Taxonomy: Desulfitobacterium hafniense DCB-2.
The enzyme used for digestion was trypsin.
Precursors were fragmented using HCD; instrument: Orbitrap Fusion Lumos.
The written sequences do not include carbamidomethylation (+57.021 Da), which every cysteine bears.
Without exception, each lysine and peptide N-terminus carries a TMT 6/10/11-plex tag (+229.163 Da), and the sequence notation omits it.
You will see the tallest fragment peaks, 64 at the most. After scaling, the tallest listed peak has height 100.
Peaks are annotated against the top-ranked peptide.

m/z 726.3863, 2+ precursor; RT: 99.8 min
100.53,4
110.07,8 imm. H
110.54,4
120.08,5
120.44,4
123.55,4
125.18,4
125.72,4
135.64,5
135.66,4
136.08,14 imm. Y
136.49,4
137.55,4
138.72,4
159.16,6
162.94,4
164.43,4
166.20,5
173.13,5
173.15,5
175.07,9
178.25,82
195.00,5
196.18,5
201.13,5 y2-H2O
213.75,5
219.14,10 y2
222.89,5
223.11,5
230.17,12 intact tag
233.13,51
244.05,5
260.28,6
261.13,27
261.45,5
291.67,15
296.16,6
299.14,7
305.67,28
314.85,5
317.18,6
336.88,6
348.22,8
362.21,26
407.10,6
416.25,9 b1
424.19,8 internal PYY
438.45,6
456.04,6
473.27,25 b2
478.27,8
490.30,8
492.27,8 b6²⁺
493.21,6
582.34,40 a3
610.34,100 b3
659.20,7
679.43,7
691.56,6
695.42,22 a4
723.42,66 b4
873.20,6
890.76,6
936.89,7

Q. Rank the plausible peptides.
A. WGHLPYYSSL
Confidence: confident, 99%
Also possible: none

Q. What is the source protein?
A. Iron-sulfur cluster binding protein (Dhaf_3260, B8G1M6), residues 356 to 365.

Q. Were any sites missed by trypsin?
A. No missed sites.